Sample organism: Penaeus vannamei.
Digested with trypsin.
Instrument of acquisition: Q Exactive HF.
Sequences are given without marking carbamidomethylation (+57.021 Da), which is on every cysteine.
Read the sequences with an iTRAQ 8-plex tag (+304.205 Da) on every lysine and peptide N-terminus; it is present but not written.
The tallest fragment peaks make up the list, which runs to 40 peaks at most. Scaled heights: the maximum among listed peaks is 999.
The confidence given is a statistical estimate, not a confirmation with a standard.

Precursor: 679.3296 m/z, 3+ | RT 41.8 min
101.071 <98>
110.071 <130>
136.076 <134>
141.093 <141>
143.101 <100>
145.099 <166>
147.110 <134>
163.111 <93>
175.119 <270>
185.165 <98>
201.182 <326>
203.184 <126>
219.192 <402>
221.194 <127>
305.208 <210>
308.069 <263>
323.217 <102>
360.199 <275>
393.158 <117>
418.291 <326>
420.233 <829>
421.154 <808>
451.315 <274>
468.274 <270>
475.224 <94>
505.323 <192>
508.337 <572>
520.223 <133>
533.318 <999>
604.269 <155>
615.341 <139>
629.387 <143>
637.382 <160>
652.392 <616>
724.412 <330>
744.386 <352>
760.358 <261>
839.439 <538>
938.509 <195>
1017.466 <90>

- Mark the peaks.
  175.119: y1 +R, 360.199: y3 +GQ, 475.224: y4 +D, 604.269: y5 +E, 760.358: y7 +GV, 1017.466: y9 +EQ, 468.274: b1 +Y, 615.341: b2 +F, 744.386: b3 +E, 101.071: immonium Q, 136.076: immonium Y

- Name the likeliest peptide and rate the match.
  1. YFEFQEQGVEDGQR | near certain, 99%